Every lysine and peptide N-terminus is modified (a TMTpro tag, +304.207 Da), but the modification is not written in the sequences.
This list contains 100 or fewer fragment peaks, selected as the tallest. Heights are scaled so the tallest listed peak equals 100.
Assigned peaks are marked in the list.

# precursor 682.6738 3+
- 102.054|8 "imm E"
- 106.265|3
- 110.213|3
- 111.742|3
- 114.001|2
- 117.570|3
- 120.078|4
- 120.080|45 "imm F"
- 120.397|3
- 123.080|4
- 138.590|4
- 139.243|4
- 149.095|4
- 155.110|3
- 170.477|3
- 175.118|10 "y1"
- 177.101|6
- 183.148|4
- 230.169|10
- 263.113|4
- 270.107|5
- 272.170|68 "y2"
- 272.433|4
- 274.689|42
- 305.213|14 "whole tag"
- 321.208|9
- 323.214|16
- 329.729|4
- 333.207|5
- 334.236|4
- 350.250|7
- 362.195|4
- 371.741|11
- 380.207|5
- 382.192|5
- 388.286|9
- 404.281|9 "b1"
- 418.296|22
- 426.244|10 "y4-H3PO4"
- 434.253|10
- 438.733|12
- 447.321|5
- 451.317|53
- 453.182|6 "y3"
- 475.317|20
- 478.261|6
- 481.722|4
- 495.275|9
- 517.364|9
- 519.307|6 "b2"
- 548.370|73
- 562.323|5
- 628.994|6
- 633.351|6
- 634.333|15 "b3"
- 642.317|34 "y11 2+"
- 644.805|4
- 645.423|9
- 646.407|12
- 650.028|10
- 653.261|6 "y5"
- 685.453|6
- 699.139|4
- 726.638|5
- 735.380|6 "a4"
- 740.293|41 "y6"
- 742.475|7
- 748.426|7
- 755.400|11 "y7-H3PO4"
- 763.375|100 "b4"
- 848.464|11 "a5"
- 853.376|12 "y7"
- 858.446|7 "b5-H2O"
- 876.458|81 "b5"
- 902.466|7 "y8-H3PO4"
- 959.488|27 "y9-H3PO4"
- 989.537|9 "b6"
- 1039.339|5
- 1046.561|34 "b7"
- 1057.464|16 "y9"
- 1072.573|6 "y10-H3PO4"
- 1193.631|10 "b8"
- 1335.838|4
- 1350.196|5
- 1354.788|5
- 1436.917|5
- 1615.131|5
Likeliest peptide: VDDEILGFISEAT(ph)PR 99%
Mods: phosphorylation on T13; Error: -2.3 ppm; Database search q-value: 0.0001; Measured neutral mass: 2045.000 Da; Residues the ladder does not order: E11-A12

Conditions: Sample details: fraction: 7. Proteolysis: trypsin. How were the ions fragmented? By HCD.